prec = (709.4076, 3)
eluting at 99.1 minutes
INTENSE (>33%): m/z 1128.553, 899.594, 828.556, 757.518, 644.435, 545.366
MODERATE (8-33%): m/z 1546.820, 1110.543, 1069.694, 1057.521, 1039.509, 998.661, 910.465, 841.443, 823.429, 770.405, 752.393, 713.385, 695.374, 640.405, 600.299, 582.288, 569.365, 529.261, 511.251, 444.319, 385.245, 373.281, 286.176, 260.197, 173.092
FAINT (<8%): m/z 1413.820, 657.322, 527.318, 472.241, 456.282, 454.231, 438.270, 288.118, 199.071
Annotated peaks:
260.197 → y2
373.281 → y3
444.319 → y4
545.366 → y5
644.435 → y6
757.518 → y7
828.556 → y8
899.594 → y9
998.661 → y10
1069.694 → y11
1413.820 → y15
173.092 → b2
472.241 → b5
529.261 → b6
600.299 → b7
713.385 → b8
770.405 → b9
841.443 → b10
1057.521 → b12
1128.553 → b13
454.231 → b5-H2O
511.251 → b6-H2O
582.288 → b7-H2O
695.374 → b8-H2O
752.393 → b9-H2O
823.429 → b10-H2O
910.465 → b11-H2O
1039.509 → b12-H2O
1110.543 → b13-H2O
286.176 → internal TAL
288.118 → internal ASE
385.245 → internal ALVT
Best match: TAEGLGAIGASEAVAALVTALLK
P(correct): 0.99
Modified residues: none
Elemental formula: C94H164N24O31
Theoretical neutral mass: 2125.1994 Da
Precursor mass error: +0.7 ppm
Matched intensity: 91%
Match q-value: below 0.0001
From protein: 2-C-methyl-D-erythritol 2,4-cyclodiphosphate synthase (ispF, A0A0B7GRL2)
Position in protein: 134-156
Order taken from the database: T1-A2, E3-L5, S11-E12, L22-K23

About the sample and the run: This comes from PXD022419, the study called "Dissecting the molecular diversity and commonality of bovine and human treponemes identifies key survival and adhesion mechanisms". Enzymatic digestion was performed using trypsin. Measured on Q Exactive.